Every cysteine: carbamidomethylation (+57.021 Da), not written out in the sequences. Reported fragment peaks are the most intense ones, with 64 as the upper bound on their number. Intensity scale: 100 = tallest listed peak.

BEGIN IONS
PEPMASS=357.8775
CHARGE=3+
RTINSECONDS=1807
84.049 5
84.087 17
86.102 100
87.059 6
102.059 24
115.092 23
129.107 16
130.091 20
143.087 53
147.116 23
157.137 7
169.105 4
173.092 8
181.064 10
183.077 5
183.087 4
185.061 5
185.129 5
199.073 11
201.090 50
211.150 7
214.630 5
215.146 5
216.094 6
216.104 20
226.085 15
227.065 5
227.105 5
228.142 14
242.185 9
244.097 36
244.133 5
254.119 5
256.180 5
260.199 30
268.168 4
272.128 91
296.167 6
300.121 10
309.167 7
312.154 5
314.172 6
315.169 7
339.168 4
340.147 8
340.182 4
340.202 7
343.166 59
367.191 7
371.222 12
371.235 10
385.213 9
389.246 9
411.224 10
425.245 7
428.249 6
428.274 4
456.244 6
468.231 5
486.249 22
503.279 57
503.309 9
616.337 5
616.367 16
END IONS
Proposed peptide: AAEAIINELK 99%
Modified residues: none | Formula: C47H82N12O16 | Calculated monoisotopic mass: 1070.5972 Da | Precursor error: +12.6 ppm | Explained intensity: 69% | Bonds covered: 8 of 9 | Protein's organism: Helicobacter pylori | Neutral mass: 1070.611 Da
Peak identities: [(87.06, "imm(N)"), (102.06, "imm(E)"), (115.09, "a2"), (129.11, "y1-18"), (130.09, "y1-17"), (143.09, "b2"), (147.12, "y1"), (157.14, "int. AI-28"), (173.09, "int. AE-28"), (183.08, "int. AE-18"), (185.13, "int. AI"), (201.09, "int. AE"), (216.10, "int. NE-28"), (226.09, "int. NE-18"), (228.14, "int. IN"), (242.19, "y2-18"), (244.10, "int. NE"), (244.13, "a3"), (254.12, "b3-18"), (260.20, "y2"), (272.13, "b3"), (296.17, "int. EAI-18"), (314.17, "int. EAI"), (315.17, "a4"), (343.17, "b4"), (371.24, "y3-18"), (385.21, "int. AEAI"), (389.25, "y3"), (428.25, "a5"), (456.24, "b5"), (486.25, "y4-17"), (503.28, "y4"), (616.37, "y5")]

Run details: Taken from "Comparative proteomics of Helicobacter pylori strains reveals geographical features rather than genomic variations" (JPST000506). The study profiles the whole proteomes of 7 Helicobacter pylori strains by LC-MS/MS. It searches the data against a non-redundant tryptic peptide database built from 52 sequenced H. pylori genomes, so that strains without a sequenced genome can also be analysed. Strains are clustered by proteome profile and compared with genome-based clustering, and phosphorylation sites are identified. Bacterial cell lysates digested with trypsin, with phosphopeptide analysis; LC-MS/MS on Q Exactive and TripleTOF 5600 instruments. The sample: organism: Helicobacter pylori. Protein digestion was performed with trypsin.